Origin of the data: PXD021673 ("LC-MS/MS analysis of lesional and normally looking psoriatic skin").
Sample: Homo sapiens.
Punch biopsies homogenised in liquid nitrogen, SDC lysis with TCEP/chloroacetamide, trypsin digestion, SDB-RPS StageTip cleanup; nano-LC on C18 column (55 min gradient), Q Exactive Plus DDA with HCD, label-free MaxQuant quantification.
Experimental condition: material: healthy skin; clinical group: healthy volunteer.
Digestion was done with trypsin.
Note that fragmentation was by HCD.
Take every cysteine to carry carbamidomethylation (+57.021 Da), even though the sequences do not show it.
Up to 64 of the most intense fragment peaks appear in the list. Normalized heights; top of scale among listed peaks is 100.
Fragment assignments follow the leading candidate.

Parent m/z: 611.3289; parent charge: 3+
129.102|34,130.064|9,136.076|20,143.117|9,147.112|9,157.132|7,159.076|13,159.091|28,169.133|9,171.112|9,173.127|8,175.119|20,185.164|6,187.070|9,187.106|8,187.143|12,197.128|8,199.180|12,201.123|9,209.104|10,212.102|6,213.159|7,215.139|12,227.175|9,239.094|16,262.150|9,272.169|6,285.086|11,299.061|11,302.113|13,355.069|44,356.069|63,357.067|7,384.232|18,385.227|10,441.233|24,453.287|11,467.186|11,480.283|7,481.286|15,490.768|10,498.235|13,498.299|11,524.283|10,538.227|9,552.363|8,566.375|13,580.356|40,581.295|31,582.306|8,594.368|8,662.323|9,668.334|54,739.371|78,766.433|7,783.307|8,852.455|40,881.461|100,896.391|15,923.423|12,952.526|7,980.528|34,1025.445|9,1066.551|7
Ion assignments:
y1 +R: 175.12
y2 +S: 262.15
y4 +YV: 524.28
y6 +SG: 668.33
y7 +A: 739.37
y8 +L: 852.46
y10 +DV: 1066.55
b4: 384.23
b5 +P: 481.29
b6 +V: 580.36
b7 +W: 766.43
b8 +D: 881.46
b8^2: 441.23
b9 +V: 980.53
b9^2: 490.77
a6: 552.36
internal AV-CO: 143.12
internal AS: 159.08
internal VP-CO: 169.13
internal AV: 171.11
internal VL-CO: 185.16
internal VS: 187.11
internal VP: 197.13
internal VL: 213.16
internal WD: 302.11
internal PVWD: 498.24
imm. Y: 136.08
imm. W: 159.09
Interpretation: GRAVPVWDVLASGYVSR [fairly high]
Theoretical neutral mass: 1830.9741 Da
Mass error: -5.0 ppm
Protein: Epiplakin (EPPK1, P58107)
Taxon: Homo sapiens
Precursor neutral mass: 1830.965 Da